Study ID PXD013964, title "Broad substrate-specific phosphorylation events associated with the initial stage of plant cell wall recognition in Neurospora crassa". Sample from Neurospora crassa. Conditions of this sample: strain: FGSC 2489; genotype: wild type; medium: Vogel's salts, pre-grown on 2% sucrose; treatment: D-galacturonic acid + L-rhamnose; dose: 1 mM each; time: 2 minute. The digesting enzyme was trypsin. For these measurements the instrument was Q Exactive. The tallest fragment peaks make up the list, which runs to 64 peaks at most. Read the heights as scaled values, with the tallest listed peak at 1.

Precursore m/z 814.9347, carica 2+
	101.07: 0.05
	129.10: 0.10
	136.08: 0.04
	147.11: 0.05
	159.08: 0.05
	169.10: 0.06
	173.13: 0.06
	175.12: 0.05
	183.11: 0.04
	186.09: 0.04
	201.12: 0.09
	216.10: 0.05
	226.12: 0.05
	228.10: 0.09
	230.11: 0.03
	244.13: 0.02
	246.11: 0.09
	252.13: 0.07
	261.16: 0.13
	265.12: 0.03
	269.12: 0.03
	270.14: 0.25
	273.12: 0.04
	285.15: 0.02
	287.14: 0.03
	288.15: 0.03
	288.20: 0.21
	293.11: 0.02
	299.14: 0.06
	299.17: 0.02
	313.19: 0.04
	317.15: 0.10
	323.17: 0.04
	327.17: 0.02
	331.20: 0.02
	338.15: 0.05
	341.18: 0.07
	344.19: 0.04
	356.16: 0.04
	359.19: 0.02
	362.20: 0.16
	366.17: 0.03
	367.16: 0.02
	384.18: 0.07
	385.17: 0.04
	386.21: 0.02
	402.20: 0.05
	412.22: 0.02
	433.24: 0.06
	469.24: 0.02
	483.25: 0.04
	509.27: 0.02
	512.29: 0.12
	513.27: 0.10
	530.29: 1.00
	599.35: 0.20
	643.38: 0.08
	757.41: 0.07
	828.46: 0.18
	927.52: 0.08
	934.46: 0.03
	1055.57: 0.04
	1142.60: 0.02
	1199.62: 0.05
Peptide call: LSSAAGSQVANIPATNK (0.99)
Modifications: none; Chemical formula: C68H117N21O25; Calculated monoisotopic mass: 1627.8529 Da; Error: +1.2 ppm; Intensity explained: 75%; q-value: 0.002; Organism: Neurospora crassa; Neutral mass: 1627.855 Da; Termini: one end was not made by the enzyme
Assignments:
147.11 y1 +K
261.16 y2 +N
362.20 y3 +T
433.24 y4 +A
530.29 y5 +P
643.38 y6 +I
757.41 y7 +N
828.46 y8 +A
927.52 y9 +V
1055.57 y10 +Q
1142.60 y11 +S
201.12 b2 +LS
288.15 b3 +S
359.19 b4 +A
129.10 y1-H2O
244.13 y2-NH3
344.19 y3-H2O
512.29 y5-H2O
513.27 y5-NH3
183.11 b2-H2O
270.14 b3-H2O
341.18 b4-H2O
412.22 b5-H2O
469.24 b6-H2O
173.13 a2
331.20 a4
159.08 int. SA
169.10 int. PA
186.09 int. AN
216.10 int. SQ
228.10 int. SSA-H2O
230.11 int. SAA
246.11 int. SSA
269.12 int. ATN-H2O
273.12 int. GSQ
285.15 int. VAN
287.14 int. ATN
299.17 int. QVA
317.15 int. SSAA
384.18 int. PATN
101.07 Q immonium